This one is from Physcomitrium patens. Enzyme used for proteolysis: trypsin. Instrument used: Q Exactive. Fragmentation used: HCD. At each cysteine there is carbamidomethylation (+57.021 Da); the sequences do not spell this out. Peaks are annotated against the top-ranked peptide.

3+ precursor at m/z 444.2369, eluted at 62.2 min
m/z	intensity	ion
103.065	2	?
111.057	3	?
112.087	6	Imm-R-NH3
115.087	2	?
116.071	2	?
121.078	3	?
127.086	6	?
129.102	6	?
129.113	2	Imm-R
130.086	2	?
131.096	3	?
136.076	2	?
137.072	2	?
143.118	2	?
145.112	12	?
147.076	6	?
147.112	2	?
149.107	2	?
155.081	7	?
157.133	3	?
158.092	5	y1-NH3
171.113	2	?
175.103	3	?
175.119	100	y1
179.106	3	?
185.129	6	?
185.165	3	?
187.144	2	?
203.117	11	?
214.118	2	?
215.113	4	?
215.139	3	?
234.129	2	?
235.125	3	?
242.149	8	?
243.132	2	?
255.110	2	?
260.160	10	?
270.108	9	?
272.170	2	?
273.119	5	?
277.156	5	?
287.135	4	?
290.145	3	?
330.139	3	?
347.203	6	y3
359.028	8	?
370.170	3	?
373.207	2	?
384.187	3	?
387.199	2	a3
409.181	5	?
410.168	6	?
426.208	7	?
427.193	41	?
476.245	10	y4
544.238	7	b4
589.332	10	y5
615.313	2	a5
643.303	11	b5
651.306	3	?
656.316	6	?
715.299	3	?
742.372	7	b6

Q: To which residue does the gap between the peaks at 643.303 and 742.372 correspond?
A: The gap equals 99.069 and corresponds to valine (V), which has a residue mass of 99.068.

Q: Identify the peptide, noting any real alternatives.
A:
  EREEVVIETAR [0.99]